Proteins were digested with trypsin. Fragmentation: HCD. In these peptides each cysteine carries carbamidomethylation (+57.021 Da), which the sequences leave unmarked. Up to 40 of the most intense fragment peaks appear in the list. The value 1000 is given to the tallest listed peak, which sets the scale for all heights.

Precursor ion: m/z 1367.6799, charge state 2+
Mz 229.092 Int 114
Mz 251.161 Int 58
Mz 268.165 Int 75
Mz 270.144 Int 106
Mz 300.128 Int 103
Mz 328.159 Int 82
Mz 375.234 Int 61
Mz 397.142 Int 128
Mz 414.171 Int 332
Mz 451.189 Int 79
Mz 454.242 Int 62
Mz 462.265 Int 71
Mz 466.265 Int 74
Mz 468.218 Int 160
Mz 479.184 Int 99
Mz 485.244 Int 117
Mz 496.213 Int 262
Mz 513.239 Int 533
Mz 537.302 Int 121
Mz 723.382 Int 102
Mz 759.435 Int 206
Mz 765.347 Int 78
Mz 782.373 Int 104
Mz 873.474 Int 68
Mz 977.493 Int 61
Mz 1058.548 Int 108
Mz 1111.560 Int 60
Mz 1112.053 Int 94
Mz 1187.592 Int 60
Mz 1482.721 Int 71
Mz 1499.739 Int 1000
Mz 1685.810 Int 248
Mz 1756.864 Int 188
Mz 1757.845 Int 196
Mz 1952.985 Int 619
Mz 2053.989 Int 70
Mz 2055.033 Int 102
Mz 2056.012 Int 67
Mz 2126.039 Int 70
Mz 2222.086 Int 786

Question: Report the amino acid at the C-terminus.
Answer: R, that is, arginine.

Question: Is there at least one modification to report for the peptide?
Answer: No modifications to list.

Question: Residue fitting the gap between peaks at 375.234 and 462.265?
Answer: A residue mass of 87.032, that of serine (S), matches the observed gap of 87.031.

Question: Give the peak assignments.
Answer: 375.234: y3, 462.265: y4, 759.435: y7, 873.474: y8, 1058.548: y10, 1187.592: y11, 1499.739: y14, 1685.810: y15, 1756.864: y16, 1952.985: y18, 2222.086: y21, 1111.560: y21^2, 300.128: b3, 414.171: b4, 513.239: b5, 782.373: b8, 1482.721: y14-NH3, 397.142: b4-NH3, 496.213: b5-NH3, 765.347: b8-NH3, 485.244: a5, 229.092: internal NN, 268.165: internal VPA, 270.144: internal PAT, 328.159: internal NNV, 454.242: internal PVAW, 466.265: internal PATPV, 537.302: internal PATPVA, 1112.053: y21^2 isotope

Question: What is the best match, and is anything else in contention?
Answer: NANNVPATPVAWPSQEGQNPSLSSIR
Conf.: 0.99

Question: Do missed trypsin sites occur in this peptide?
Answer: The peptide contains none.

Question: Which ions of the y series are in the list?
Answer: y3, y4, y7, y8, y10, y11, y14, y15, y16, y18 and y21.

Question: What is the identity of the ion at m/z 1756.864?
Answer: Ion y16 is the peak at m/z 1756.864: the last 16 residues (AWPSQEGQNPSLSSIR), charge 1+.

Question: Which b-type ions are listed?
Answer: b3, b4, b5 and b8.